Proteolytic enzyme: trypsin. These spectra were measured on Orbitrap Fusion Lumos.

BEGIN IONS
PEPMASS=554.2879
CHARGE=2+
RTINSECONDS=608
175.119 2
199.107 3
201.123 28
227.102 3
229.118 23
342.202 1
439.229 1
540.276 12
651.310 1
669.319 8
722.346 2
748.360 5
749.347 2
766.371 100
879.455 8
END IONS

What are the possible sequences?
DLLPETTYR
Probability: 99%

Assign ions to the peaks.
y1 175.119, int(PE-CO) 199.107, a2 201.123, int(PE) 227.102, b2 229.118, b3 342.202, y3 439.229, y4 540.276, y5-H2O 651.310, y5 669.319, y6-H2O 748.360, y6-NH3 749.347, y6 766.371, y7 879.455

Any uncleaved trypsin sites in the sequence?
No missed sites.

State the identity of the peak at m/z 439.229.
The identity of the m/z 439.229 peak is y3: the last 3 residues (TYR), charge 1+.

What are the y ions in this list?
y1, y3, y4, y5, y6 and y7.

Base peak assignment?
The peak at m/z 766.371 comes from y6, that is, the last 6 residues (PETTYR), charge 1+.